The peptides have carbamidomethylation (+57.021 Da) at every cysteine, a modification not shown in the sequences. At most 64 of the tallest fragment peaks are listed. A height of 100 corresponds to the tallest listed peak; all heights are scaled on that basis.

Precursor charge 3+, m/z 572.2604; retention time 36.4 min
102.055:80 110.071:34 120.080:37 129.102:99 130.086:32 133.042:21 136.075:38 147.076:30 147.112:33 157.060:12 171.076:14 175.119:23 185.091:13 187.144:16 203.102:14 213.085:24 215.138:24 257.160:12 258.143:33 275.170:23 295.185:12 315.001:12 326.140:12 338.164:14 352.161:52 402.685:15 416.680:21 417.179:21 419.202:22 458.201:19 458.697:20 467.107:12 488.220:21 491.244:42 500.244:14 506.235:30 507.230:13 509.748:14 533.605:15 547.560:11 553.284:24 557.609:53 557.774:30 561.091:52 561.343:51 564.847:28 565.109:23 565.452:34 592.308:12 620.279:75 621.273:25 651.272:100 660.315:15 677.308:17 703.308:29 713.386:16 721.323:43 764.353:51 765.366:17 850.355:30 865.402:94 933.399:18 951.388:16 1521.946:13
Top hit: RDFSNTETLCSEQK (confident, 99%)
Modifications: only the fixed ones | Formula: C69H111N21O28S | Theoretical neutral mass: 1713.7628 Da | Error: -2.0 ppm | Bonds covered: 10 of 13 | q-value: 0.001 | Protein: Ubiquitin carboxyl-terminal hydrolase 46 (USP46, P62068) | Species: Homo sapiens | Neutral mass: 1713.759 Da | Order not shown by the fragments: R1-F3, S11-E12
What each peak is: y1 (147.112) | y2 (275.170) | y4 (491.244) | y5 (651.272) | y5²⁺ (326.140) | y6 (764.353) | y7 (865.402) | b3 (419.202) | b4 (506.235) | b5 (620.279) | b6 (721.323) | y1-H2O (129.102) | y1-NH3 (130.086) | y2-H2O (257.160) | y2-NH3 (258.143) | b4-H2O (488.220) | b6-H2O (703.308) | b6-H2O²⁺ (352.161) | b7-H2O²⁺ (416.680) | b8-H2O (933.399) | internal TL-CO (187.144) | internal TL (215.138) | E immonium (102.055) | F immonium (120.080) | C(cam) immonium (133.042) | b7-H2O²⁺ 13C (417.179)

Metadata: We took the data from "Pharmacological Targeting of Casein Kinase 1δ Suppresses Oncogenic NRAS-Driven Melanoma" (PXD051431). Sample species: Homo sapiens. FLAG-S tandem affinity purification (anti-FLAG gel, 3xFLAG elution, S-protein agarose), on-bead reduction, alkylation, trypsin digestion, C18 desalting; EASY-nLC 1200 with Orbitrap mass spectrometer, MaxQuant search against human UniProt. Recorded for this sample: material: cells; treatment: bait: FLAG-S-USP46; extract: tandem affinity purification (anti-FLAG then S-protein). Digestion: trypsin. MS2 spectra: HCD, acquired on Q Exactive.